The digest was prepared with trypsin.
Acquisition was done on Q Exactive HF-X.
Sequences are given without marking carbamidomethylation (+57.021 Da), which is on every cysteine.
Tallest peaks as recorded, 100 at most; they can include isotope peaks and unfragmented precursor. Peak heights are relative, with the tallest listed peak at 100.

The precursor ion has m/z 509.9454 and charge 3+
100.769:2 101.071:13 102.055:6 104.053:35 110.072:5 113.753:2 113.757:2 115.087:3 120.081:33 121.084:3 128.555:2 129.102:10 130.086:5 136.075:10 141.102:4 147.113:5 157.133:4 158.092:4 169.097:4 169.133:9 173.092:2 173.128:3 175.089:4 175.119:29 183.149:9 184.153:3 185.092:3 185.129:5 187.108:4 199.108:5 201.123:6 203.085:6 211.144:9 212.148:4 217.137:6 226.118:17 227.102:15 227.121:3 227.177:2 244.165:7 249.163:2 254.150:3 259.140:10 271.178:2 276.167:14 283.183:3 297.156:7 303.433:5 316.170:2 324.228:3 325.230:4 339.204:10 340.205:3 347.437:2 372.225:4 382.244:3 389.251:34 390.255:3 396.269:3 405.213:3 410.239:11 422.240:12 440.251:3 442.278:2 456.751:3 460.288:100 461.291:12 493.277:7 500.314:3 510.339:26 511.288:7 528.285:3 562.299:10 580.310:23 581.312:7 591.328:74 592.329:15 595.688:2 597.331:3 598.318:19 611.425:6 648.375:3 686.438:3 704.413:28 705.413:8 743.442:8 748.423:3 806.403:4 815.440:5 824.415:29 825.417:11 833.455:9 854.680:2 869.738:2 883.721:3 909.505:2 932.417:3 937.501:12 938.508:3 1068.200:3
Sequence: APQLTSPELMALTR
Certainty: 99%
Could also be: none
Formula: C66H114N18O21S
Theoretical neutral mass: 1526.8127 Da
Precursor error: +1.1 ppm
Matched intensity: 69%
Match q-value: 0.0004
Observed mass: 1526.814 Da
Labelled peaks: 101.07 -> imm. Q, 102.06 -> imm. E, 104.05 -> imm. M, 141.10 -> a2, 157.13 -> internal-AL-28, 158.09 -> y1-17, 169.10 -> b2, 175.09 -> internal-MA-28, 175.12 -> y1, 185.09 -> internal-SP, 185.13 -> internal-AL, 199.11 -> internal-PE-28, 203.09 -> internal-MA, 226.12 -> internal-PQ, 227.10 -> internal-PE, 227.12 -> internal-PQ iso1, 259.14 -> y2-17, 276.17 -> y2, 297.16 -> b3, 316.17 -> internal-LMA, 339.20 -> internal-PQL, 340.21 -> internal-PQL iso1, 372.23 -> y3-17, 382.24 -> a4, 389.25 -> y3, 390.26 -> y3 iso1, 410.24 -> b4, 440.25 -> internal-PQLT, 442.28 -> y4-18, 456.75 -> y8-18^2, 460.29 -> y4, 461.29 -> y4 iso1, 493.28 -> b5-18, 580.31 -> b6-18, 581.31 -> b6-18 iso1, 591.33 -> y5, 592.33 -> y5 iso1, 598.32 -> b6, 704.41 -> y6, 705.41 -> y6 iso1, 806.40 -> b8-18, 815.44 -> y7-18, 824.42 -> b8, 825.42 -> b8 iso1, 833.46 -> y7, 909.51 -> a9, 937.50 -> b9, 938.51 -> b9 iso1